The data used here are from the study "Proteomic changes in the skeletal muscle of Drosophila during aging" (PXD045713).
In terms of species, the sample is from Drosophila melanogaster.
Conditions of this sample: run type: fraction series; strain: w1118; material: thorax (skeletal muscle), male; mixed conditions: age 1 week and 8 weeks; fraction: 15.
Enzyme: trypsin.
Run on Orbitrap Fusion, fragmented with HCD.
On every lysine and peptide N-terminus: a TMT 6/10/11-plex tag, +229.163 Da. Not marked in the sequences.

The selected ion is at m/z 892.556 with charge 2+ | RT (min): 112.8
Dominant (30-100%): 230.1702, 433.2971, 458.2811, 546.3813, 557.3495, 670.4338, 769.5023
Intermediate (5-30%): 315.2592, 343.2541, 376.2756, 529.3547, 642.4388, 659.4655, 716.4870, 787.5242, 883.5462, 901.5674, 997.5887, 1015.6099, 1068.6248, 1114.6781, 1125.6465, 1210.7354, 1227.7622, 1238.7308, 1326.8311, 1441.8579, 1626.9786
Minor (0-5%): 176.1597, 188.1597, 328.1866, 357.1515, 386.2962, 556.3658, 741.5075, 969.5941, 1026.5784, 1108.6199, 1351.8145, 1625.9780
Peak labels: 376.2756 -> y1 +K, 433.2971 -> y2 +G, 546.3813 -> y3 +L, 659.4655 -> y4 +I, 716.4870 -> y5 +G, 787.5242 -> y6 +A, 901.5674 -> y7 +N, 1015.6099 -> y8 +N, 1114.6781 -> y9 +V, 1227.7622 -> y10 +L, 1326.8311 -> y11 +V, 1441.8579 -> y12 +D, 343.2541 -> b1 +I, 458.2811 -> b2 +D, 557.3495 -> b3 +V, 670.4338 -> b4 +L, 769.5023 -> b5 +V, 883.5462 -> b6 +N, 997.5887 -> b7 +N, 1068.6248 -> b8 +A, 1125.6465 -> b9 +G, 1238.7308 -> b10 +I, 1351.8145 -> b11 +L, 642.4388 -> y4-NH3, 1210.7354 -> y10-NH3, 1108.6199 -> b9-NH3, 315.2592 -> a1, 529.3547 -> a3, 741.5075 -> a5, 969.5941 -> a7, 328.1866 -> int DVL, 357.1515 -> int NNAG, 230.1702 -> whole tag
Top candidate: IDVLVNNAGILGK, 99%
Formula: C75[13C]8H144N18[15N]2O22
Theoretical neutral mass: 1783.0973 Da
Backbone bonds with an ion: 12 of 12
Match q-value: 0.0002
Observed mass: 1783.097 Da
Stretches of unproven order: none